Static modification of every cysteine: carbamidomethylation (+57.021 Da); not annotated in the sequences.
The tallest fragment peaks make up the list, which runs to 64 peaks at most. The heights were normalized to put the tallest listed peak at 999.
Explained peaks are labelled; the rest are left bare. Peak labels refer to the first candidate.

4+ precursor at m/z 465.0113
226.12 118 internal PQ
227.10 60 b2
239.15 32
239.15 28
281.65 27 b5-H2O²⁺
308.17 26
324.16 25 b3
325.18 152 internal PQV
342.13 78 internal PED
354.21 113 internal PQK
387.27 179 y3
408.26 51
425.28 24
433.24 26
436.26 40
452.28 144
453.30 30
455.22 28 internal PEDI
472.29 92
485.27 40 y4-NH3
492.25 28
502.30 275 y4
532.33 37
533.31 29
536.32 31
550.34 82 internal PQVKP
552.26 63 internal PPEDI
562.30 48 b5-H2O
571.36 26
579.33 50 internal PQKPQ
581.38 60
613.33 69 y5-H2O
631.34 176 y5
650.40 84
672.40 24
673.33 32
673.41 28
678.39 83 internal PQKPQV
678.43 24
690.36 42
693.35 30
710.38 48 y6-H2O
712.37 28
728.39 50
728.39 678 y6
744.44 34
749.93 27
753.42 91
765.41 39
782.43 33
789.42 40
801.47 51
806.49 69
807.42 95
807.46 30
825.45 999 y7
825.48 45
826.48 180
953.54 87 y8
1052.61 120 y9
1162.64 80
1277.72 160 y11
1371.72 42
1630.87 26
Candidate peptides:
1. PEPQKPQVKPPEDIVR (prob. 0.99)
Precursor error: +0.3 ppm
Cleavages seen: 10 of 15
Protein: Tight junction protein 1 (Tjp1, P39447)
Residues: 1326-1341
Observed mass: 1856.016 Da
Specificity: one end was not made by the enzyme
Order not fixed by the main ion series: P1-E2, Q4-K5, P6-Q7, I14-R16

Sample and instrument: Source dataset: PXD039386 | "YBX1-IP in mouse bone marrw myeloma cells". The analysed material came from Mus musculus. Recorded for this sample: material: bone marrow myeloma cells; treatment: immunoprecipitation with anti-YBX1 antibody; extract: YBX1 immunoprecipitate, in-gel trypsin digest. Proteins were digested with trypsin. Run on Q Exactive HF, fragmented with CID.